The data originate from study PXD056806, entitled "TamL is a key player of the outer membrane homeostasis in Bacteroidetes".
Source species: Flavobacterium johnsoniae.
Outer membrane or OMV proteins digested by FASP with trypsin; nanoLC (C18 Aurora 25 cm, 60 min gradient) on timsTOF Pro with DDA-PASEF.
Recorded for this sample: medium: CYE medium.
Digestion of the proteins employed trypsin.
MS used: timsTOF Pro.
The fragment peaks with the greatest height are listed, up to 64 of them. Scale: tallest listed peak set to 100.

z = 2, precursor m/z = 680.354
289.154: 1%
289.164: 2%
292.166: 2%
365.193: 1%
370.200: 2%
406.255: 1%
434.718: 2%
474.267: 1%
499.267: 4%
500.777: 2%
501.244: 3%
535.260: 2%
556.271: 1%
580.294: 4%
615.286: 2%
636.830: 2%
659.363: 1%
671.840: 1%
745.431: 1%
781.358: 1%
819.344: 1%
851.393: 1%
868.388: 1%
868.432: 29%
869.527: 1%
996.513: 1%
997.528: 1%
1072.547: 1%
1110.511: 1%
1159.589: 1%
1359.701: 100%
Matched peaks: y2 (289.164), y8^2+ (434.718), b4-18 (474.267), y4 (501.244), y10^2+ (580.294), y5 (615.286), y11^2+ (636.830), prec-17^2+ (671.840), b7 (745.431), y8-17 (851.393), y8 (868.432), y9 (996.513), y10 (1159.589), prec (1359.701)
Suggested sequence: SLYKPGVNPDNR, probability 0.99
PTMs: none | Chemical formula: C59H94N18O19 | Explained intensity: 86% | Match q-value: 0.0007 | Peptide ends: one end was not made by the enzyme